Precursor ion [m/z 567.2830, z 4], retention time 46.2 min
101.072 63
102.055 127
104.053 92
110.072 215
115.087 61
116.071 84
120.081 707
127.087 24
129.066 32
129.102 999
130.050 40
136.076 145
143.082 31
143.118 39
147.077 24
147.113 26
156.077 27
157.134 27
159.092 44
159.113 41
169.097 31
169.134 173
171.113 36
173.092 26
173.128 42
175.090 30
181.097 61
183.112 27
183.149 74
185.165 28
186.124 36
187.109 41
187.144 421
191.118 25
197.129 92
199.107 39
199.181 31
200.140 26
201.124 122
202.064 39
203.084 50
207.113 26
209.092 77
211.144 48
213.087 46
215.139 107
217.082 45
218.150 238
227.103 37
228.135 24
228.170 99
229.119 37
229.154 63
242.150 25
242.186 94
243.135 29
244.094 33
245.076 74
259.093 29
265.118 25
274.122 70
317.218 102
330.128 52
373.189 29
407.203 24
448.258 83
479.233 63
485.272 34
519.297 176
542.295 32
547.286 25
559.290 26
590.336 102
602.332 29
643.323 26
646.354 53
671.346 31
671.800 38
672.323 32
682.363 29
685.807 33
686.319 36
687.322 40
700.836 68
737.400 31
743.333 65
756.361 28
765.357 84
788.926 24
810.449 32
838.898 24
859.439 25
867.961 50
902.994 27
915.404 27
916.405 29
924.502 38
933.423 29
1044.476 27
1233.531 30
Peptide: LKAGDSDGDGKIGADEFAAMVKA
Match confidence: 99%
Modifications: none
Matched intensity: 33%
Cleavages seen: 11 of 22
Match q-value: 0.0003
Residues the ladder does not order: L1-K2, A3-D5, S6-G10, K11-A14, K22-A23
Fragment assignments: y2 (218.150); y3 (317.218); y3++ (159.113); y4 (448.258); y5 (519.297); y6 (590.336); y7 (737.400); b2 (242.186); b5 (485.272); b10 (916.405); b14++ (643.323); b15++ (700.836); b16++ (765.357); b17++ (838.898); y2-H2O (200.140); y2-NH3 (201.124); IGA internal (242.150); AGD internal (244.094); AAM internal (274.122); AAMV internal (373.189); imm(E) (102.055); imm(M) (104.053); imm(F) (120.081)

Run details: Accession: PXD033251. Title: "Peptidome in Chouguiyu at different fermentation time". Taxonomy: Siniperca chuatsi. The sample: material: fermented fish (Chouguiyu); treatment: spontaneous fermentation; time: 8 days fermentation; extract: peptide extract (0.01 M HCl, ethanol deproteinised). Note that the peptides were measured with no protease digestion. Fragmentation was carried out by HCD, with Q Exactive HF as the instrument.